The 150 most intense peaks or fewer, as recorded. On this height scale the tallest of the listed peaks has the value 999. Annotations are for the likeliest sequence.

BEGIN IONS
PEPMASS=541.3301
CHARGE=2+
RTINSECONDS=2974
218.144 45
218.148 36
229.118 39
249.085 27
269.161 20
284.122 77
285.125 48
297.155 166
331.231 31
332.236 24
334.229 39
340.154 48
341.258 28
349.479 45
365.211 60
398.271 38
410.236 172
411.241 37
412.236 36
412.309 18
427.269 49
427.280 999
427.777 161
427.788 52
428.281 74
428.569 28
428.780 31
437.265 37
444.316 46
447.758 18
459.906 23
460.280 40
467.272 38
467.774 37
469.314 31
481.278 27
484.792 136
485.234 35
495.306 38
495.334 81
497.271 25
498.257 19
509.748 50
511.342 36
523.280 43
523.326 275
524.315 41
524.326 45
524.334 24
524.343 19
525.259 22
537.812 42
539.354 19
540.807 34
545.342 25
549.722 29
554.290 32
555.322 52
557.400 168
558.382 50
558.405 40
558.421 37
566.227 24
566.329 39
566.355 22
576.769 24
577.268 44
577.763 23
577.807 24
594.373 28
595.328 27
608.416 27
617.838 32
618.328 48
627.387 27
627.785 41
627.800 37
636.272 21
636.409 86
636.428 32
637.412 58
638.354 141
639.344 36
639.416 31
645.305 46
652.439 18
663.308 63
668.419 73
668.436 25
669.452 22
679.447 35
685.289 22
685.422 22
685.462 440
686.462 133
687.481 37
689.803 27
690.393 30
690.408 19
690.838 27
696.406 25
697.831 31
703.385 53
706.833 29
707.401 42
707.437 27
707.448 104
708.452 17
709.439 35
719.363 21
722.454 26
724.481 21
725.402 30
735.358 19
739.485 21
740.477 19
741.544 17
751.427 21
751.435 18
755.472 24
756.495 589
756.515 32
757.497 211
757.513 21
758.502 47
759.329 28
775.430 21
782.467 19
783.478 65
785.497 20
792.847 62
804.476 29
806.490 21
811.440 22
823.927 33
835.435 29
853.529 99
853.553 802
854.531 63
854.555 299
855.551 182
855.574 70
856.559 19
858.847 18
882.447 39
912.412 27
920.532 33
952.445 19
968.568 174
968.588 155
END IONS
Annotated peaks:
427.28 → y8++
853.55 → y8
756.50 → y7
685.46 → y6
854.56 → y8 iso1
523.33 → int. PAQLL
757.50 → y7 iso1
855.55 → y8 iso2
968.57 → y9
410.24 → int. PAQL
557.40 → y5
297.16 → int. PAQ
427.78 → y8++ iso1
638.35 → b6
484.79 → y9++
686.46 → y6 iso1
636.41 → int. PAQLLI
284.12 → int. DPA
428.28 → y8++ iso2
637.41 → int. PAQLLI iso1
758.50 → y7 iso2
444.32 → y4
524.33 → int. PAQLL iso1
558.41 → y5 iso1
229.12 → b2
411.24 → int. PAQL iso1
218.15 → y2
331.23 → y3
428.78 → y8++ iso3
497.27 → a5
668.44 → y6-NH3
524.33 → int. PAQLL iso1
525.26 → b5
856.56 → y8 iso3
751.44 → b7
Possible identities:
1. IDPAQLLIAK (prob. 99%)
Chemical formula: C50H88N12O14; Calculated monoisotopic mass: 1080.6543 Da; Mass error: -8.0 ppm; Intensity explained: 59%; Bond coverage: 8 of 9; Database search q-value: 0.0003; Neutral mass: 1080.646 Da

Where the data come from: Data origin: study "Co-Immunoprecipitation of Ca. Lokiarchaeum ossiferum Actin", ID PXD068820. Taxonomy: Candidatus Lokiarchaeum ossiferum. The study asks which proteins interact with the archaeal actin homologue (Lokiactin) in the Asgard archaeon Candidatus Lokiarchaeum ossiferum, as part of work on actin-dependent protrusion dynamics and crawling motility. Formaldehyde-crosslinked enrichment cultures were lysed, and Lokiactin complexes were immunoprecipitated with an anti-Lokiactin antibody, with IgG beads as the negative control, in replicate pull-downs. The sample: material: formaldehyde-crosslinked cell lysate; treatment: anti-Lokiactin antibody pull-down; extract: immunoprecipitation, on-bead digest. Proteins were subjected to digestion with trypsin. Measurements were performed with timsTOF HT as the instrument.